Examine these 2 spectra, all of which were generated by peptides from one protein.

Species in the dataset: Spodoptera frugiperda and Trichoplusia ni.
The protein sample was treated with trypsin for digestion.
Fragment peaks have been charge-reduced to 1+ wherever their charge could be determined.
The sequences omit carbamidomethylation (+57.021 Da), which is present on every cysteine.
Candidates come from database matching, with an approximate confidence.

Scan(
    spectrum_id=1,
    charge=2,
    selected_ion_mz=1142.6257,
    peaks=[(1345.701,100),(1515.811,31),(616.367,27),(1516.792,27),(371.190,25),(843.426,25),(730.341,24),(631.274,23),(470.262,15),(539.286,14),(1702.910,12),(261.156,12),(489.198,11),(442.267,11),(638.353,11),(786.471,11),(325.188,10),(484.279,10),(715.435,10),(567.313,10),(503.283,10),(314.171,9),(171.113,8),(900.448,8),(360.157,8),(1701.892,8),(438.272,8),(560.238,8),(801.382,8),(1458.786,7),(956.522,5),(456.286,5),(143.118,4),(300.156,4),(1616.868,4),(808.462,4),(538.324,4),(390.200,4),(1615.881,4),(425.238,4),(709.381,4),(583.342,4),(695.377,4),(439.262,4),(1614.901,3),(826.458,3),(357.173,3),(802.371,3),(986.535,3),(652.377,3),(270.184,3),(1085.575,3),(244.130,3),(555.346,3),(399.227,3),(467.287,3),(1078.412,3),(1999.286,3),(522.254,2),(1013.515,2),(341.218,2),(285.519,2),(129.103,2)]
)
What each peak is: 129.103: a2 | 143.118: int GI-CO | 171.113: int GI | 244.130: y2-NH3 | 261.156: y2 | 270.184: b3 | 300.156: int GIE | 314.171: int IEA | 360.157: int PFD | 371.190: int GIEA | 390.200: y3 | 399.227: b4 | 442.267: a5 | 470.262: b5 | 489.198: int PFDE | 503.283: y4 | 560.238: int PFDEA | 583.342: b6 | 616.367: y5 | 631.274: int PFDEAA | 652.377: b7-H2O | 715.435: y6 | 786.471: y7 | 808.462: b9-H2O | 826.458: b9 | 986.535: y9 | 1345.701: y12 | 1458.786: y13 | 1515.811: y14 | 1614.901: y15 | 1701.892: y16 | 1702.910: y16 isotope
Best candidate: VGIEALSVGLPFDEAAVLLENK (99%)

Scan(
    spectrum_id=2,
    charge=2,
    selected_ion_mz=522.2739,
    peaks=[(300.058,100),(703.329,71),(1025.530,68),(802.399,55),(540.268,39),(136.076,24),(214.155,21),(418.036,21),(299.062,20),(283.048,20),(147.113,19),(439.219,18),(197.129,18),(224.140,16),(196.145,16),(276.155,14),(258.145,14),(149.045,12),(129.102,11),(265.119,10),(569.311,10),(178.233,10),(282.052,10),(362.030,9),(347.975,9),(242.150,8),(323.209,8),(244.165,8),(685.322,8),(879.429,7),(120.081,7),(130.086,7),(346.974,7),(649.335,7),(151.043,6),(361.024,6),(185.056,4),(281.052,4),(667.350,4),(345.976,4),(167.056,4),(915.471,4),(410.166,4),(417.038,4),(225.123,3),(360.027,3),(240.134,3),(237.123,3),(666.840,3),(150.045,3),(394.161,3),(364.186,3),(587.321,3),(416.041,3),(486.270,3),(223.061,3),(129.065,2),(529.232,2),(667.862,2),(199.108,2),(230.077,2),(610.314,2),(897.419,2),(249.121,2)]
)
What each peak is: 129.102: y1-H2O | 130.086: y1-NH3 | 136.076: Imm-Y | 147.113: y1 | 214.155: a2 | 224.140: b2-H2O | 225.123: b2-NH3 | 237.123: int YT-CO | 242.150: b2 | 258.145: y2-H2O | 265.119: int YT | 276.155: y2 | 323.209: b3-H2O | 364.186: int VYT | 394.161: int TYE | 439.219: y3 | 486.270: b4-H2O | 540.268: y4 | 587.321: b5-H2O | 685.322: y5-H2O | 703.329: y5 | 802.399: y6 | 879.429: b7-H2O
Best candidate: QLVYTYEK (99%)

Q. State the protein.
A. leucine--tRNA ligase (LOC113508534, A0A7E5X4Q3, Trichoplusia ni).

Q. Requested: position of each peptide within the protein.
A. VGIEALSVGLPFDEAAVLLENK (1000-1021), QLVYTYEK (1169-1176).

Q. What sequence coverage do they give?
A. A total of 30 of 1176 residues (3%).